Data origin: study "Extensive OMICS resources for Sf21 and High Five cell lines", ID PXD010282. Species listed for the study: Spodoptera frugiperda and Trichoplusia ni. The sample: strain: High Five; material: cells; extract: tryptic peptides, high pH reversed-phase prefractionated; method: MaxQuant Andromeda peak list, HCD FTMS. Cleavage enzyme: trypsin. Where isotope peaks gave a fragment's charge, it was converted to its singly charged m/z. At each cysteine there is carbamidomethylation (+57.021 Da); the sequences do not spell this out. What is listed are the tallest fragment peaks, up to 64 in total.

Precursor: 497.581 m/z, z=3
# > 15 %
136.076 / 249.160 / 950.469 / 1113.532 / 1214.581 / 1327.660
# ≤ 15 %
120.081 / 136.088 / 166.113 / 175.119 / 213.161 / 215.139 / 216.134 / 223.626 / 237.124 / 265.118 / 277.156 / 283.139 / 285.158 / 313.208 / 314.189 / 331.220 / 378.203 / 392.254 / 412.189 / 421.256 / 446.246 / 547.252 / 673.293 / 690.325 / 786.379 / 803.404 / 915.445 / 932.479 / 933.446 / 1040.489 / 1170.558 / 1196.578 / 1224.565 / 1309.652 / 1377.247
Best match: YLTYFLEDDRR
How sure: confident
Modified residues: none; Monoisotopic mass: 1489.7201 Da; Explained intensity: 92%; Residues the ladder does not order: E7-D8
Fragment matches: {"y9": 1214.581, "Y immonium": 136.076, "a2": 249.160, "y10": 1327.660, "y8": 1113.532, "y7": 950.469, "y2": 331.220, "int. TY-CO": 237.124, "y1": 175.119, "int. TY": 265.118, "y10-H2O": 1309.652, "y7-NH3": 933.446, "b2": 277.156, "y6-NH3": 786.379, "y6": 803.404, "y3 2+": 223.626, "int. TYF": 412.189, "y9-H2O": 1196.578, "F immonium": 120.081, "b3": 378.203, "y5-NH3": 673.293, "y2-H2O": 313.208, "y2 2+": 166.113, "y2-NH3": 314.189, "y5": 690.325, "int. LT": 215.139, "y3": 446.246}